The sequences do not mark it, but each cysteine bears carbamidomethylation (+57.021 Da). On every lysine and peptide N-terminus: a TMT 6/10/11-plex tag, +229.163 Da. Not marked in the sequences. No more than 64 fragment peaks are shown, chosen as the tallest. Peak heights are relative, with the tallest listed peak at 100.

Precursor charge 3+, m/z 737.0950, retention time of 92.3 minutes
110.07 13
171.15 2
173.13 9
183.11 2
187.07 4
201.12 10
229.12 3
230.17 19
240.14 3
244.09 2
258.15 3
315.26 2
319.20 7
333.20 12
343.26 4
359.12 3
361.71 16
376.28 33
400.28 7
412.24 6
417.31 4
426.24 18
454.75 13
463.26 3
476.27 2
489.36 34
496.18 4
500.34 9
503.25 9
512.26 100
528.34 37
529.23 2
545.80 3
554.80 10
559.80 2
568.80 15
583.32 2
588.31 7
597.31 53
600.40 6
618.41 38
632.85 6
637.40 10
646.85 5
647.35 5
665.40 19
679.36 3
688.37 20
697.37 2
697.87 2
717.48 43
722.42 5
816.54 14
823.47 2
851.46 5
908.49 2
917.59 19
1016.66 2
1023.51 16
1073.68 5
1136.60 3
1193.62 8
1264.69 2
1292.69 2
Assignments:
ion	m/z
y1 +K	376.28
y2 +L	489.36
y3 +E	618.41
y4 +V	717.48
y5 +V	816.54
y6 +T	917.59
y7 +V	1016.66
y8 +G	1073.68
b1 +L	343.26
b2 +G	400.28
b3 +Q	528.34
b4 +H	665.40
b4^2+	333.20
b5 +G	722.42
b5^2+	361.71
b6 +E	851.46
b6^2+	426.24
b7 +G	908.49
b7^2+	454.75
b8 +D	1023.51
b8^2+	512.26
b9 +L	1136.60
b9^2+	568.80
b10 +G	1193.62
b10^2+	597.31
b11 +V	1292.69
b11^2+	646.85
b12^2+ +T	697.37
y3-H2O	600.40
b8-H2O^2+	503.25
b9-H2O^2+	559.80
b10-H2O^2+	588.31
b12-H2O^2+	688.37
a1	315.26
a3	500.34
a4	637.40
a6	823.47
a11	1264.69
internal VT-CO	173.13
internal VT-H2O	183.11
internal GE	187.07
internal VT	201.12
internal DL	229.12
internal GVT-H2O	240.14
internal GEG	244.09
internal GVT	258.15
internal GEGD	359.12
immonium H	110.07
whole tag	230.17
b11^2+ isotope	647.35
b12^2+ isotope	697.87
Ranking:
1) LGQHGEGDLGVTVVELK (confidence 99%)
Molecular formula: C92[13C]8H167N23[15N]2O30 | Bonds covered: 16 of 16 | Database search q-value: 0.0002 | Organism: Desulfitobacterium hafniense | Residues whose order the peaks leave open: none

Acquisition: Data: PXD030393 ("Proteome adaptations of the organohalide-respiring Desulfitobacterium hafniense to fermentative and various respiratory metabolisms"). Biological source: Desulfitobacterium hafniense DCB-2. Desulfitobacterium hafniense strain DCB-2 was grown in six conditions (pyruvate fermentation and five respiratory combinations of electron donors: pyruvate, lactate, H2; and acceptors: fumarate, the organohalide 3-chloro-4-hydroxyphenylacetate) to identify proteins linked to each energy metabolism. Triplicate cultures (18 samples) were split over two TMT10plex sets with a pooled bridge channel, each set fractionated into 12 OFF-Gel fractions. Sample details: strain: DCB-2; material: cells; extract: OFF-Gel peptide fraction; fraction: 02. Protease for the digest: trypsin. Instrument = Orbitrap Fusion Lumos; fragmentation = HCD.